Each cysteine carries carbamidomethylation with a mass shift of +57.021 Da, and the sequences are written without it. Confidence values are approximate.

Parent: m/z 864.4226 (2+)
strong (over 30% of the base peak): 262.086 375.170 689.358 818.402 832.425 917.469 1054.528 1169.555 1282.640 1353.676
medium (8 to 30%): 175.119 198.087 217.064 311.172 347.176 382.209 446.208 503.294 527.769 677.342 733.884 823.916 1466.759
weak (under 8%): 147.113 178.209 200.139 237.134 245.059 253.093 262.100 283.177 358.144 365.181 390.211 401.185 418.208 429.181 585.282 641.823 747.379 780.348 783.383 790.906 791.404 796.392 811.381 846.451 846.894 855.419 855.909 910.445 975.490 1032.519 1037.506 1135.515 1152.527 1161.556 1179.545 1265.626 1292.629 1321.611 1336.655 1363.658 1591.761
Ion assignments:
- 175.12: y1
- 390.21: y3
- 503.29: y4
- 689.36: y6
- 818.40: y7
- 917.47: y8
- 1054.53: y9
- 527.77: y9²⁺
- 1169.56: y10
- 585.28: y10²⁺
- 1282.64: y11
- 641.82: y11²⁺
- 1353.68: y12
- 677.34: y12²⁺
- 1466.76: y13
- 733.88: y13²⁺
- 790.91: y14²⁺
- 262.09: b2
- 375.17: b3
- 446.21: b4
- 811.38: b7
- 910.45: b8
- 1037.51: y9-NH3
- 1152.53: y10-NH3
- 1336.66: y12-NH3
- 198.09: b2-CH4SO
- 245.06: b2-NH3
- 311.17: b3-CH4SO
- 358.14: b3-NH3
- 382.21: b4-CH4SO
- 429.18: b4-NH3
- 747.38: b7-CH4SO
- 846.45: b8-CH4SO
- 975.49: b9-CH4SO
- 1161.56: b11-CH4SO
- 1321.61: b12-NH3
- 347.18: a3
- 783.38: a7
- 832.43: precursor-CH4SO²⁺
- 855.42: precursor-H2O²⁺
- 855.91: precursor-NH3²⁺
- 237.13: internal HV
- 253.09: internal DH
- 791.40: y14²⁺ isotope
Ranking:
1) M[Oxidation]NIAIDHVEGELTNR - 99%
Chemical formula: C71H118N22O26S
Calculated monoisotopic mass: 1726.8308 Da
Explained intensity: 90%
Cleavages seen: 12 of 14
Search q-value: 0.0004
Protein: T9SS type A sorting domain-containing protein (Fjoh_3108, A5FF99)
Position in protein: 137-151
Taxon: Flavobacterium johnsoniae
Measured neutral mass: 1726.831 Da
Peptide ends: one end was not made by the enzyme
Order not fixed by the main ion series: G10-E11, T13-N14

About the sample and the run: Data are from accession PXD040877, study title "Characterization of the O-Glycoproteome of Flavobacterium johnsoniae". Sampled organism(s): Flavobacterium johnsoniae UW101. Sample conditions: strain: UW101; extract: SDS-PAGE gel bands, trypsin digest. The proteins underwent trypsin digestion. MS used: Orbitrap Fusion Lumos.